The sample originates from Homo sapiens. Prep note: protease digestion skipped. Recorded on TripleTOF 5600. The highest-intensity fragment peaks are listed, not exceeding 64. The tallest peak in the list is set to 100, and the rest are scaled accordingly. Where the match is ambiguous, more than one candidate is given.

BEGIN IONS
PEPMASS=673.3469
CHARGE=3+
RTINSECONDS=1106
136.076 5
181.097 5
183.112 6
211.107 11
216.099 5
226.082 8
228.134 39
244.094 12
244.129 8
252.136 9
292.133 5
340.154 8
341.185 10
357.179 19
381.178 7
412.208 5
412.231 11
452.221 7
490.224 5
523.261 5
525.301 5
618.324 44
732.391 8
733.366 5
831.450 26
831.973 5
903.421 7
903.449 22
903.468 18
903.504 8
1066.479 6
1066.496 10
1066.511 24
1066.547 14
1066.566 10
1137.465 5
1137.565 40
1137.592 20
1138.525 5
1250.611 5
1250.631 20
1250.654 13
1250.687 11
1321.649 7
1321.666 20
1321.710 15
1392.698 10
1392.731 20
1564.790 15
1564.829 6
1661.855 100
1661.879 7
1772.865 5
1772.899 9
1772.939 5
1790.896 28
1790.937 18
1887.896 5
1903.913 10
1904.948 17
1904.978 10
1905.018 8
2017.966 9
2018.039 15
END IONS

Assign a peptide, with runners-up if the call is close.
INEPTAAAIAYGLDKREGE (high)

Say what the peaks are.
immonium Y at 136.076 | b2-NH3 at 211.107 | int(NE-CO) at 216.099 | int(NE-H2O) at 226.082 | b2 at 228.134 | int(NE) at 244.094 | int(DK) at 244.129 | b3-NH3 at 340.154 | b3 at 357.179 | y4 at 490.224 | int(PTAAAI) at 525.301 | y5 at 618.324 | y14++ at 732.391 | y8 at 903.449 | y9 at 1066.511 | y10 at 1137.565 | y11 at 1250.631 | y12 at 1321.666 | y13 at 1392.698 | y15 at 1564.790 | y16 at 1661.855 | y17-H2O at 1772.865 | y17 at 1790.896 | y18-NH3 at 1887.896 | y18 at 1904.948

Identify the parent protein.
Endoplasmic reticulum chaperone BiP (HSPA5, P11021), residues 199 to 217.

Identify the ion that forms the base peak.
The signal at m/z 1661.855 is annotated y16: the last 16 residues (PTAAAIAYGLDKREGE), charge 1+.

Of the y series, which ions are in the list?
y4, y5, y8, y9, y10, y11, y12, y13, y14, y15, y16, y17 and y18.

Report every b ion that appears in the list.
b2 and b3.